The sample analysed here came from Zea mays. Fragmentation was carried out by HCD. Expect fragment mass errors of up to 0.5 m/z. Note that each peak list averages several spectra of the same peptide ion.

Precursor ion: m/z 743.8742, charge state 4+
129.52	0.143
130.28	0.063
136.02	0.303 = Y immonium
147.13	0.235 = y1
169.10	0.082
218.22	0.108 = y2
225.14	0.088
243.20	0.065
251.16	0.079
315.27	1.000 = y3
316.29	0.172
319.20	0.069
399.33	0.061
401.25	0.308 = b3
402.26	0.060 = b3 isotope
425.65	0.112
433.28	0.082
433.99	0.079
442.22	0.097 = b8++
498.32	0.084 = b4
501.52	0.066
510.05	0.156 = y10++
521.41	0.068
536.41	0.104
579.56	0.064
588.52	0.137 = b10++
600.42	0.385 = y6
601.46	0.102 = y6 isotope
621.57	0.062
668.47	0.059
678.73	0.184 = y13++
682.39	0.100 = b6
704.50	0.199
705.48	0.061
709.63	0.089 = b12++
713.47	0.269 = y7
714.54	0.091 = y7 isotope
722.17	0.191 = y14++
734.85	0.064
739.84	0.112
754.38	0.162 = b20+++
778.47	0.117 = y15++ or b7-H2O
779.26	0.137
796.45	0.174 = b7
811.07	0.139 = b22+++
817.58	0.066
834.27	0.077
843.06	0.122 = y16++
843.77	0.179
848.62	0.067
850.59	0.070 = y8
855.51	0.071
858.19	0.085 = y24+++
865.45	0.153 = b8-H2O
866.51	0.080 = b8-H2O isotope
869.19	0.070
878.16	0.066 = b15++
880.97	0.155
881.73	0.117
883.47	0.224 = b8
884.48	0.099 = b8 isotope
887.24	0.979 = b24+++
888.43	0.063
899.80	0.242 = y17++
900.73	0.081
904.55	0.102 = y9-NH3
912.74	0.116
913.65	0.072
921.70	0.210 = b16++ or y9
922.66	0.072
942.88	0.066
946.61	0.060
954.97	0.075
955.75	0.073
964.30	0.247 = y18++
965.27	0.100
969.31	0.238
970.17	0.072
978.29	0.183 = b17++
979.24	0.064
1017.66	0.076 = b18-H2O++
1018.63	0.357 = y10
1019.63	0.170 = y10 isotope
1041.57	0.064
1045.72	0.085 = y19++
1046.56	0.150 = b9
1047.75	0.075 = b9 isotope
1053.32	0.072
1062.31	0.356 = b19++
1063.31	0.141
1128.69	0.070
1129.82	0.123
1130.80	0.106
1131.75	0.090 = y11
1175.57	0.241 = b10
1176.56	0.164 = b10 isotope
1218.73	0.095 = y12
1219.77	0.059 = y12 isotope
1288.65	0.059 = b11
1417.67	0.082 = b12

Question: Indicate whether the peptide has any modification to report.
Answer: Modifications to report: none.

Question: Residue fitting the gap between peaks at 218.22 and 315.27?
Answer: The difference is 97.05, which corresponds to proline (P), residue mass 97.05.

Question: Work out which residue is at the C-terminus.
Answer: Residue: lysine (K).

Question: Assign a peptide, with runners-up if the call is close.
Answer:
* ERDPPSNSYEIELSHSLPAHLGLDPAK | firm, 99%

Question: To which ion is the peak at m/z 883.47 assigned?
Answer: m/z 883.47 is assigned as b8, that is, the first 8 residues (ERDPPSNS), charge 1+.

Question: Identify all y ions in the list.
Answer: y1, y2, y3, y6, y7, y8, y10, y11, y12, y13, y14, y16, y17, y18, y19 and y24.